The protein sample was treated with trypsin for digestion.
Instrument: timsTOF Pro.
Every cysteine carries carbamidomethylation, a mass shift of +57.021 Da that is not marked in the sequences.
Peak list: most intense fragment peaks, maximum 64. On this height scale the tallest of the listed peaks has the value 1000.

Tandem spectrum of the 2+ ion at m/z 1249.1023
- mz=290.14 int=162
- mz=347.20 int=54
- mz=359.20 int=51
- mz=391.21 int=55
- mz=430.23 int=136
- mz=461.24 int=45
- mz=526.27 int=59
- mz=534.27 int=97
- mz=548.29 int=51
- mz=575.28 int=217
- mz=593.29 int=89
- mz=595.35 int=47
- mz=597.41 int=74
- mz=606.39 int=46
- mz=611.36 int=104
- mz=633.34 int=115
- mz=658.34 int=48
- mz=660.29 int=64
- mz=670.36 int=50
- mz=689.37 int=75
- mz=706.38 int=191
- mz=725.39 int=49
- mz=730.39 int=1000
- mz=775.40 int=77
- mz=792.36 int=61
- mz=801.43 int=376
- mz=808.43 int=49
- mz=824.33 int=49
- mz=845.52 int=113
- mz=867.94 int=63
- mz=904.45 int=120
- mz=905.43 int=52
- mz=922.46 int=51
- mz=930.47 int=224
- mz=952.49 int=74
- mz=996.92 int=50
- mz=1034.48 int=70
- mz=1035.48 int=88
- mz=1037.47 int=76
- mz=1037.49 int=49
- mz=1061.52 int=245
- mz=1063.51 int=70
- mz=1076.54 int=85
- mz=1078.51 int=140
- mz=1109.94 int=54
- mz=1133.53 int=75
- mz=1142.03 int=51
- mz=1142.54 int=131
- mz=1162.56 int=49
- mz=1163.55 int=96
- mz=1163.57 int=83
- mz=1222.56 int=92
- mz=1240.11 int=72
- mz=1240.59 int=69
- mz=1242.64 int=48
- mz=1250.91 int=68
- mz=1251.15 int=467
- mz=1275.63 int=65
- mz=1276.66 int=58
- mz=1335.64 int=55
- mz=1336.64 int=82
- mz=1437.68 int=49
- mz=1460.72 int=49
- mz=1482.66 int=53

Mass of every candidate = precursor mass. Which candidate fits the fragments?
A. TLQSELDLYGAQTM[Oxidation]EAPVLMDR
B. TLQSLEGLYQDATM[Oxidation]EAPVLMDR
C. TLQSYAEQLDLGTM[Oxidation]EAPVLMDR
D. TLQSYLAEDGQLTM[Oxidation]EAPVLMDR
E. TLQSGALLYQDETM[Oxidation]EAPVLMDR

The answer is D. Match counts for b and y ions: 10 for A, 9 for B, 10 for C, 12 for D and 9 for E.

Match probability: 99%
Annotated peaks:
| m/z | ion |
|---|---|
| 290.14 | y2 |
| 430.23 | b4 |
| 534.27 | y4 |
| 575.28 | b5-H2O |
| 593.29 | b5 |
| 633.34 | y5 |
| 706.38 | b6 |
| 730.39 | y6 |
| 801.43 | y7 |
| 930.47 | y8 |
| 1034.48 | y18²⁺ |
| 1078.51 | b10 |
| 1133.53 | y20-NH3²⁺ |
| 1142.03 | y20²⁺ |
| 1142.54 | y20²⁺ M+1 |
| 1240.11 | prec-H2O²⁺ |
| 1240.59 | prec-NH3²⁺ |